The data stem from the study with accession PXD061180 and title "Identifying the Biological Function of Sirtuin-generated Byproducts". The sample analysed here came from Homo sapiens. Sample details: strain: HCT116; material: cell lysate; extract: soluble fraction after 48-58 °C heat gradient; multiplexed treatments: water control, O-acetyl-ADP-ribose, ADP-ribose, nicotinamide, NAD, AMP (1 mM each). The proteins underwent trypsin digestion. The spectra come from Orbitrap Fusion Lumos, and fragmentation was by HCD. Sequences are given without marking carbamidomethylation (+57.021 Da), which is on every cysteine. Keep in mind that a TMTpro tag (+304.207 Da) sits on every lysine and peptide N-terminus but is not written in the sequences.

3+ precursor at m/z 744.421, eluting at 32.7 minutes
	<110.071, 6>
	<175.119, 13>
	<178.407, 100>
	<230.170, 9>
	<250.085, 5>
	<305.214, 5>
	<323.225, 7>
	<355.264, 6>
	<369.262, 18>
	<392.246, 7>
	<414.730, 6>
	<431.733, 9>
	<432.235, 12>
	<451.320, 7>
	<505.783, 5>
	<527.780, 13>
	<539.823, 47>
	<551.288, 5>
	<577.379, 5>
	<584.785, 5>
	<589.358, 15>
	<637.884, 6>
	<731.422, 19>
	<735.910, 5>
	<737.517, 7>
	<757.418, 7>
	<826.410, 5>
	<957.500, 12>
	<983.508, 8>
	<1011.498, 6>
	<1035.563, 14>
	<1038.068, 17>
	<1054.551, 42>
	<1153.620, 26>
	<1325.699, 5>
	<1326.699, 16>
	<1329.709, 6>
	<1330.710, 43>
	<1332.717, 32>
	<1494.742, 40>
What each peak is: 175.119 (y1), 305.214 (cleaved tag), 369.262 (b1++), 527.780 (y9++), 539.823 (b4++), 589.358 (b5++), 637.884 (b6++), 737.517 (b1), 957.500 (y8), 1054.551 (y9), 1153.620 (y10), 1494.742 (y13)
Proposed peptide: KPEDVPPEILSNER
Assignment confidence: good
Mods: only the fixed ones; Chemical formula: C86[13C]14H165N21[15N]4O31; Calculated monoisotopic mass: 2230.2454 Da; Intensity explained: 39%; Source protein: A-kinase anchor protein 9 (AKAP9, Q99996); Protein's organism: Homo sapiens; Neutral mass: 2230.241 Da; Order taken from the database: P2-D4, P7-E13